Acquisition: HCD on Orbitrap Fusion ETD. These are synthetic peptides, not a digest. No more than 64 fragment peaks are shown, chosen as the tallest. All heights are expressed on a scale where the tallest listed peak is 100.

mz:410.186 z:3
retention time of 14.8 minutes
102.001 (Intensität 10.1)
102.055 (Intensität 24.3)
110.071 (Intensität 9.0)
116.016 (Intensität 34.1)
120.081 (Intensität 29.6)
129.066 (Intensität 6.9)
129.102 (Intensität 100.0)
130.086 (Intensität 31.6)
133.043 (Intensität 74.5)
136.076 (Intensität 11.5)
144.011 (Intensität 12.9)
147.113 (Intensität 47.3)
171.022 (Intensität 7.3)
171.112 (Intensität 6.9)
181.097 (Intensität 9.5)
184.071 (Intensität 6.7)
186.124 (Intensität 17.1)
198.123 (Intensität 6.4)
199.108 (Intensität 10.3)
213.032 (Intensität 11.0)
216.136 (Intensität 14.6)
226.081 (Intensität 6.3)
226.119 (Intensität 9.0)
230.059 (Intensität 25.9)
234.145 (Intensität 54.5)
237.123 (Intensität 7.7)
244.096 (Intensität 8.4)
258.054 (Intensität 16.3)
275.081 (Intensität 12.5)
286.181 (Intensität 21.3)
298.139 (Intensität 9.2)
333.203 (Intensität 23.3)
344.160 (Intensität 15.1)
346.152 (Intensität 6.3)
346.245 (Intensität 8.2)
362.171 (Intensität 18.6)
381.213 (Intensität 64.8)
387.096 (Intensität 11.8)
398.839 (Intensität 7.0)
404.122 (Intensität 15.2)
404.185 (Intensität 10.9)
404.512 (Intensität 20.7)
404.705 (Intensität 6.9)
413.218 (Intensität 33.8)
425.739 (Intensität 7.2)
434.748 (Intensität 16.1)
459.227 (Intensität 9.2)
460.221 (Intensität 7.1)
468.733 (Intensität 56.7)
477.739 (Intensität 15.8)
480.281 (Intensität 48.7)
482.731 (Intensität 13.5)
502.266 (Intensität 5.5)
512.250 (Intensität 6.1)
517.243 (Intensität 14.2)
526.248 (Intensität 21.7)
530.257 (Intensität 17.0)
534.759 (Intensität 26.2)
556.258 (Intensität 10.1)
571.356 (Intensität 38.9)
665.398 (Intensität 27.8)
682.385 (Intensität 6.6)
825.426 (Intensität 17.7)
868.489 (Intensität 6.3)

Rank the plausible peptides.
#1 C[Carbamidomethyl]NEC[Carbamidomethyl]GKVFSK (high)

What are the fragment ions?
102.055 E immonium | 120.081 F immonium | 129.102 y(1)-H2O | 130.086 y(1)-NH3 | 133.043 a(1) | 147.113 y(1) | 186.124 GK internal | 216.136 y(2)-H2O | 226.081 NE-H2O internal | 234.145 y(2) | 244.096 NE internal | 258.054 b(2)-NH3 | 275.081 b(2) | 333.203 y(6)++ | 346.152 C[Carbamidomethyl]GK internal | 381.213 y(3) | 387.096 b(3)-NH3 | 404.122 b(3) | 404.185 precursor-H2O+++ | 404.512 precursor-NH3+++ | 404.705 y(7)-NH3++ | 413.218 y(7)++ | 468.733 y(8)-H2O++ | 477.739 y(8)++ | 480.281 y(4) | 526.248 y(9)-NH3++ | 534.759 y(9)++ | 665.398 y(6) | 825.426 y(7)

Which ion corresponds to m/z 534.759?
The peak at m/z 534.759 belongs to y(9)++, i.e. the last 9 residues (NECGKVFSK), charge 2+.